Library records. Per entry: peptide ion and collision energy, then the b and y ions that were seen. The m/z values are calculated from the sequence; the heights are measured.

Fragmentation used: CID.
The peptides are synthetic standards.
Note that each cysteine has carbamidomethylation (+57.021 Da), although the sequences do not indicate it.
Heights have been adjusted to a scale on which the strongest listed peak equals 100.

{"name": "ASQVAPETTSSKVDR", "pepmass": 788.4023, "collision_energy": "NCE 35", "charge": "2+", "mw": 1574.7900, "moz": [287.135, 290.146, 386.203, 389.214, 447.238, 457.241, 511.759, 517.309, 554.293, 560.286, 594.299, 595.804, 604.341, 645.338, 683.336, 691.373, 701.346, 709.368, 752.884, 792.421, 885.431, 893.469, 972.463, 1022.511, 1059.495, 1119.564, 1187.590, 1190.601, 1286.659, 1289.670, 1401.686, 1417.728], "relInt": [3, 1, 6, 1, 1, 9, 1, 1, 1, 9, 1, 13, 2, 6, 1, 3, 2, 4, 3, 1, 1, 6, 1, 2, 1, 100, 1, 26, 1, 5, 4, 1], "ion": ["b3+", "y2+", "b4+", "y3+", "y8++", "b5+", "y9++", "y4+", "b6+", "y10++", "b12++", "y11++", "y5+", "y12++", "b7+", "y6+", "b14++", "y13++", "y14++", "y7+", "b9+", "y8+", "b10+", "y9+", "b11+", "y10+", "b12+", "y11+", "b13+", "y12+", "b14+", "y13+"]}

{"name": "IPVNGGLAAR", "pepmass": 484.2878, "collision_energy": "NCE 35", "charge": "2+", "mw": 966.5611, "moz": [175.119, 211.144, 244.153, 246.156, 310.213, 317.193, 379.219, 424.255, 427.746, 430.277, 487.299, 538.298, 544.320, 651.382, 658.363, 722.420, 757.432, 793.457, 854.484], "relInt": [2, 5, 1, 1, 3, 3, 1, 2, 100, 2, 1, 1, 10, 1, 28, 1, 16, 1, 5], "ion": ["y1+", "b2+", "y5++", "y2+", "b3+", "y3+", "y8++", "b4+", "y9++", "y4+", "y5+", "b6+", "y6+", "b7+", "y7+", "b8+", "y8+", "b9+", "y9+"]}

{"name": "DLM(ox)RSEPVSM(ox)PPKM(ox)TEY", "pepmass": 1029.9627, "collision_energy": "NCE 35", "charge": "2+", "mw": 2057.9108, "moz": [311.124, 412.171, 516.245, 532.255, 558.241, 559.207, 589.763, 619.287, 638.289, 656.302, 687.302, 748.329, 750.863, 764.339, 784.355, 824.381, 842.389, 845.382, 881.407, 915.907, 939.426, 944.451, 972.449, 1031.483, 1115.475, 1178.518, 1214.543, 1275.571, 1311.596, 1372.624, 1440.639, 1500.719, 1527.671, 1647.754, 1683.772, 1748.802], "relInt": [1, 1, 1, 3, 1, 3, 1, 7, 2, 3, 2, 40, 1, 1, 7, 6, 7, 2, 100, 4, 21, 29, 38, 2, 34, 90, 1, 3, 26, 2, 1, 5, 2, 1, 1, 1], "ion": ["y2+", "y3+", "b9++", "b4+", "y9++", "y4+", "b10++", "b5+", "b11++", "y11++", "y5+", "b6+", "b13++", "y13++", "y6+", "b14++", "y14++", "b7+", "y7+", "y15++", "b16++", "b8+", "y16++", "b9+", "y9+", "b10+", "y10+", "b11+", "y11+", "b12+", "y12+", "b13+", "y13+", "b14+", "y14+", "b15+"]}

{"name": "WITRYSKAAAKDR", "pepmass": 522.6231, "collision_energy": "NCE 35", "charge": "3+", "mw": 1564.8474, "moz": [175.119, 245.143, 279.163, 280.661, 290.146, 300.171, 316.180, 401.218, 404.211, 418.241, 468.259, 489.278, 503.777, 505.275, 539.296, 557.319, 560.315, 583.325, 631.352, 633.849, 638.862, 690.391, 696.375, 720.383, 759.447, 807.415, 846.479, 935.510, 1006.547, 1009.543, 1148.621, 1165.644], "relInt": [25, 5, 2, 8, 7, 7, 19, 10, 5, 12, 9, 53, 61, 100, 11, 5, 36, 5, 32, 43, 8, 50, 56, 5, 4, 7, 2, 12, 2, 1, 1, 1], "ion": ["y1+", "y4++", "b4++", "y5++", "y2+", "b2+", "y6++", "b3+", "b6++", "y3+", "b7++", "y4+", "b8++", "y9++", "b9++", "b4+", "y5+", "y10++", "y6+", "y11++", "b11++", "y12++", "b12++", "b5+", "y7+", "b6+", "y8+", "b7+", "b8+", "y9+", "b10+", "y10+"]}

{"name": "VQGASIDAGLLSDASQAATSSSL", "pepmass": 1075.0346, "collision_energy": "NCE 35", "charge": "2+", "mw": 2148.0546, "moz": [356.193, 393.198, 443.225, 494.246, 556.309, 565.283, 636.320, 671.336, 742.373, 764.378, 799.394, 851.411, 912.479, 922.448, 1025.563, 1037.475, 1112.595, 1124.507, 1227.622, 1237.591, 1298.659, 1350.675, 1385.691, 1407.696, 1478.733, 1513.749, 1584.786, 1593.760, 1655.823, 1706.844, 1756.871, 1793.876, 1843.903, 1921.935], "relInt": [3, 7, 3, 19, 17, 16, 37, 7, 20, 23, 14, 40, 47, 31, 88, 45, 22, 100, 22, 66, 51, 12, 14, 33, 15, 62, 29, 46, 67, 10, 27, 24, 10, 4], "ion": ["b4+", "y4+", "b5+", "y5+", "b6+", "y6+", "y7+", "b7+", "b8+", "y8+", "b9+", "y9+", "b10+", "y10+", "b11+", "y11+", "b12+", "y12+", "b13+", "y13+", "b14+", "y14+", "b15+", "y15+", "y16+", "b16+", "b17+", "y17+", "b18+", "y18+", "b19+", "y19+", "b20+", "y21+"]}

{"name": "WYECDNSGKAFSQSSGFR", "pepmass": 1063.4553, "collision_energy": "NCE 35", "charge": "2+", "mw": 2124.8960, "moz": [322.187, 350.150, 379.209, 466.241, 479.193, 553.273, 586.296, 606.243, 629.812, 639.223, 681.331, 686.834, 723.293, 744.347, 754.250, 768.363, 787.322, 824.363, 830.838, 868.293, 888.884, 915.432, 955.325, 970.416, 976.399, 986.469, 1012.346, 1114.564, 1140.442, 1171.585, 1211.479, 1258.617, 1358.547, 1372.660, 1445.579, 1487.687, 1573.638, 1647.718, 1660.670, 1747.702, 1776.761, 1804.723, 1939.824, 1951.792], "relInt": [5, 2, 2, 6, 5, 18, 2, 2, 2, 1, 9, 7, 1, 3, 13, 59, 1, 37, 2, 4, 36, 71, 7, 18, 1, 100, 3, 14, 12, 35, 21, 27, 19, 54, 5, 13, 7, 10, 3, 2, 9, 1, 1, 6], "ion": ["y2+", "b2+", "y3+", "y4+", "b3+", "y5+", "y11++", "b10++", "y12++", "b4+", "y6+", "y13++", "b12++", "y14++", "b5+", "y7+", "b13++", "y15++", "b14++", "b6+", "y16++", "y8+", "b7+", "y17++", "b17++", "y9+", "b8+", "y10+", "b9+", "y11+", "b10+", "y12+", "b11+", "y13+", "b12+", "y14+", "b13+", "y15+", "b14+", "b15+", "y16+", "b16+", "y17+", "b17+"]}

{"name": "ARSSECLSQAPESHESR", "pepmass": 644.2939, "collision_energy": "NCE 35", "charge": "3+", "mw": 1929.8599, "moz": [201.608, 228.146, 262.151, 264.630, 308.146, 315.178, 346.145, 372.667, 391.194, 402.210, 402.687, 421.194, 446.203, 456.712, 510.232, 520.741, 528.253, 531.252, 545.751, 564.257, 594.277, 615.284, 620.799, 658.799, 691.283, 700.815, 702.315, 744.327, 770.844, 804.367, 835.365, 841.380, 852.368, 878.881, 891.399, 912.417, 930.419, 1019.457, 1040.476, 1090.495, 1127.508, 1240.592, 1316.590, 1403.622], "relInt": [1, 1, 10, 1, 2, 1, 2, 1, 6, 2, 6, 38, 9, 8, 4, 1, 8, 8, 13, 6, 2, 18, 2, 1, 9, 1, 1, 7, 2, 17, 21, 100, 3, 3, 7, 20, 1, 8, 4, 22, 3, 1, 1, 1], "ion": ["b4++", "b2+", "y2+", "y4++", "y5++", "b3+", "b6++", "y6++", "y3+", "b4+", "b7++", "y7++", "b8++", "y8++", "b9++", "y9++", "y4+", "b5+", "b10++", "y10++", "b11++", "y5+", "y11++", "b12++", "b6+", "y12++", "b13++", "y6+", "b14++", "b7+", "b15++", "y7+", "y15++", "b16++", "b8+", "y8+", "y16++", "b9+", "y9+", "b10+", "y10+", "y11+", "b12+", "b13+"]}

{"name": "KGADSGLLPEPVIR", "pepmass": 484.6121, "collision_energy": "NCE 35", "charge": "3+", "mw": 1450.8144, "moz": [175.119, 186.124, 186.598, 194.139, 230.114, 242.666, 257.161, 288.203, 307.187, 315.166, 355.713, 371.708, 372.188, 387.271, 412.255, 420.235, 459.220, 484.756, 516.241, 540.824, 582.817, 598.338, 613.367, 629.325, 633.856, 639.359, 662.367, 710.420, 742.409, 823.504, 839.462, 968.505, 1065.557, 1080.641], "relInt": [2, 1, 1, 1, 1, 3, 1, 1, 1, 1, 100, 24, 24, 1, 6, 3, 1, 1, 1, 1, 1, 1, 2, 25, 1, 1, 1, 33, 42, 1, 1, 1, 1, 1], "ion": ["y1+", "b2+", "b4++", "y3++", "b5++", "y4++", "b3+", "y2+", "y5++", "b7++", "y6++", "b8++", "b4+", "y3+", "y7++", "b9++", "b5+", "b10++", "b6+", "y10++", "b12++", "y11++", "y5+", "b7+", "y12++", "b13++", "y13++", "y6+", "b8+", "y7+", "b9+", "b10+", "b11+", "y10+"]}